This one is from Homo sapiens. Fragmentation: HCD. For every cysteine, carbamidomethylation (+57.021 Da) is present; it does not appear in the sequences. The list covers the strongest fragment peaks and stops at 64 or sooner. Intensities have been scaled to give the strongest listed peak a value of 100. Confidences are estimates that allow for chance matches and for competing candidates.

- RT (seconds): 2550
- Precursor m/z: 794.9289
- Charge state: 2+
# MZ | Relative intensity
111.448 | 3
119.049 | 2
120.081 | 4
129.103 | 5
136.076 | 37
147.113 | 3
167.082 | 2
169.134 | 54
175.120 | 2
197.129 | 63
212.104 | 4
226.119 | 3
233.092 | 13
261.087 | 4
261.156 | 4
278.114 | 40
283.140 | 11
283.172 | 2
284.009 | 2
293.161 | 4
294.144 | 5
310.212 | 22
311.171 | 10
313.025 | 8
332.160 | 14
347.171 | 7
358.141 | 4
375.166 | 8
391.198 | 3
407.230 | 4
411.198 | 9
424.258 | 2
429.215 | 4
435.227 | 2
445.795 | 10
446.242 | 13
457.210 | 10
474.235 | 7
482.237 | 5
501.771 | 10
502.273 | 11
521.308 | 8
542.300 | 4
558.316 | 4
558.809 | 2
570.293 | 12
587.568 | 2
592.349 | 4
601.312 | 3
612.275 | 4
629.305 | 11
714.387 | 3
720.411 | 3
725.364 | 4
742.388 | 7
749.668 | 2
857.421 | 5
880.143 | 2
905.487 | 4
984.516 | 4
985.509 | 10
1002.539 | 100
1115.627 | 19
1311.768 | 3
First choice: YNPVLPGQQAFLNK [99%]
Formula: C74H113N19O20; Calculated mass: 1587.8409 Da; Share of listed intensity explained: 80%; Cleavages seen: 10 of 13; Taxon: Homo sapiens; Observed mass: 1587.843 Da
Peak identities:
147.113  y1
261.156  y2
521.308  y4
592.349  y5
720.411  y6
905.487  y8
1002.539  y9
501.771  y9^2
1115.627  y10
558.316  y10^2
278.114  b2
375.166  b3
474.235  b4
129.103  y1-H2O
985.509  y9-NH3
261.087  b2-NH3
358.141  b3-NH3
457.210  b4-NH3
570.293  b5-NH3
347.171  a3
446.242  a4
169.134  int(PV-CO)
197.129  int(PV)
212.104  int(NP)
283.140  int(PGQ)
310.212  int(PVL)
311.171  int(NPV)
411.198  int(PGQQ)
424.258  int(NPVL)
482.237  int(PGQQA)
629.305  int(PGQQAF)
120.081  Imm-F
136.076  Imm-Y
502.273  y9^2 iso1